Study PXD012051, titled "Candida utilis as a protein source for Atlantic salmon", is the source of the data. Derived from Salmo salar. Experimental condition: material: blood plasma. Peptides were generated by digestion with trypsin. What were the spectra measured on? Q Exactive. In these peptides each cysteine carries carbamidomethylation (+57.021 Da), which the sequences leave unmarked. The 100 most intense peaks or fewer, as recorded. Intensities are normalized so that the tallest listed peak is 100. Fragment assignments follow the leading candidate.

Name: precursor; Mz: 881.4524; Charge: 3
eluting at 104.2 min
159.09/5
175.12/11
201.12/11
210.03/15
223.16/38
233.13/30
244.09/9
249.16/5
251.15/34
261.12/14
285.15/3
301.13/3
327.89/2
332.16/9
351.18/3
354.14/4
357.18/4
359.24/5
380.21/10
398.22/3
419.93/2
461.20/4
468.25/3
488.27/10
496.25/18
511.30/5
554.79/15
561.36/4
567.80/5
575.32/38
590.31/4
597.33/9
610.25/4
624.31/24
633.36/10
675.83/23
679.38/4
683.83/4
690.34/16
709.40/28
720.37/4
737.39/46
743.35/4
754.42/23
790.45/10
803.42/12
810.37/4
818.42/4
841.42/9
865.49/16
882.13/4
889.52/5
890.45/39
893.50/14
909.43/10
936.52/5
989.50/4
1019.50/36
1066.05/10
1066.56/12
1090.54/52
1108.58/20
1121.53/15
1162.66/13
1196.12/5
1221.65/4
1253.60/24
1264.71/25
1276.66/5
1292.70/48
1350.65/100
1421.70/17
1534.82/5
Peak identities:
- y1, 175.12
- y3, 359.24
- y4, 488.27
- y5, 575.32
- y6, 690.34
- y7, 803.42
- y8, 890.45
- y9, 1019.50
- y10, 1090.54
- y11, 1253.60
- y12, 1350.65
- y12(2+), 675.83
- y13, 1421.70
- b4, 496.25
- b5, 624.31
- b6, 737.39
- b7, 865.49
- b9, 1108.58
- b9(2+), 554.79
- b10, 1221.65
- b11, 1292.70
- b6-17, 720.37
- b13-18, 1534.82
- a6, 709.40
- a11, 1264.71
- internal SL, 201.12
- internal PY-28, 233.13
- internal QD, 244.09
- internal PY, 261.12
- internal APY, 332.16
- internal VEQ, 357.18
- internal PYAE, 461.20
First choice: (-17.03)-QRVEQLKQDLAPYAESLDSEALR
Confidence: 99%
Other contenders: none in contention
Molecular formula: C114H184N32O40
Precursor error: +0.2 ppm
Cleavages seen: 17 of 22
Order not shown by the fragments: Q1-E4, Q8-D9, A21-L22